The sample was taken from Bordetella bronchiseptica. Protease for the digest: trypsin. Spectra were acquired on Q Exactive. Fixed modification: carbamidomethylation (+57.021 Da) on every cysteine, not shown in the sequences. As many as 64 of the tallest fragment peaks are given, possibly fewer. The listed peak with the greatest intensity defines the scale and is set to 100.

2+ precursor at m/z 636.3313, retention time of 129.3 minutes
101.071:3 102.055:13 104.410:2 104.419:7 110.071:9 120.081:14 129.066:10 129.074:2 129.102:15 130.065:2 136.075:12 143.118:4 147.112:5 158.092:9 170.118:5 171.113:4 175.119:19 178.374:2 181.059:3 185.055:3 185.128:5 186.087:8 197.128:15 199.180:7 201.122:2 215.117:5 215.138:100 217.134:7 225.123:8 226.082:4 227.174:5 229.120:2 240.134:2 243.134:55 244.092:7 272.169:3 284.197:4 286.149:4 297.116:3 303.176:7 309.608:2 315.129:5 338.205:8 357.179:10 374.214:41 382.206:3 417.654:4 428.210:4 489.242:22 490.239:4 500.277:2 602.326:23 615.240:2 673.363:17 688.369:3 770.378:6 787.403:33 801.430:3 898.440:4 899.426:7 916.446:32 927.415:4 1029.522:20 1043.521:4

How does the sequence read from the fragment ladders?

With m/z 636.3313 and charge 2+, the precursor has a neutral mass of 1270.648 Da.

y-ion series, C-terminus onward, starting at 19.018 (water plus a proton):
y1 175.119: +156.101 = R
y? 303.176: +128.057 = tentatively Q, or A + G, order unknown
y? 374.214: +71.038 = A
y? 489.242: +115.028 = D
y? 602.326: +113.084 = L/I
y? 673.363: +71.037 = A
y? 787.403: +114.040 = N
y? 916.446: +129.043 = E
y? 1029.522: +113.076 = L/I
Gap between the last y ion and the whole peptide (MH+): 242.13 = tentatively E + L/I, or K + N, order unknown

b ladder as read from the N-terminus, with a proton (1.007) as the base:
b2 243.134: +242.127 = tentatively E + L/I, or K + N, order unknown
b? 898.440: +655.306 = an unassigned stretch

These steps get as far as (242.127 Da)LENALDA(128.057 Da)R, leaving the gaps open. I and L are not distinguished.

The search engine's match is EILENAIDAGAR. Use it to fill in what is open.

The gap of 242.127 is EI, calculated 242.127.
The gap of 128.057 is GA, calculated 128.059.
Calculated mass 1270.652 Da; observed 1270.648 Da.

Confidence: 0.99
Identified fragments: internal AG-CO at 101.071 | a1 at 102.055 | internal AG at 129.066 | y1-NH3 at 158.092 | y1 at 175.119 | internal AI at 185.128 | internal NA at 186.087 | internal IL-CO at 199.180 | a2 at 215.138 | b2-H2O at 225.123 | internal EN-H2O at 226.082 | internal IL at 227.174 | b2 at 243.134 | internal EN at 244.092 | y3-NH3 at 286.149 | internal ENA-H2O at 297.116 | y3 at 303.176 | internal ENA at 315.129 | b3-H2O at 338.205 | internal LEN at 357.179 | y4 at 374.214 | internal LENA at 428.210 | y5 at 489.242 | y6 at 602.326 | y7 at 673.363 | y8-NH3 at 770.378 | y8 at 787.403 | b8 at 898.440 | y9-NH3 at 899.426 | y9 at 916.446 | y10 at 1029.522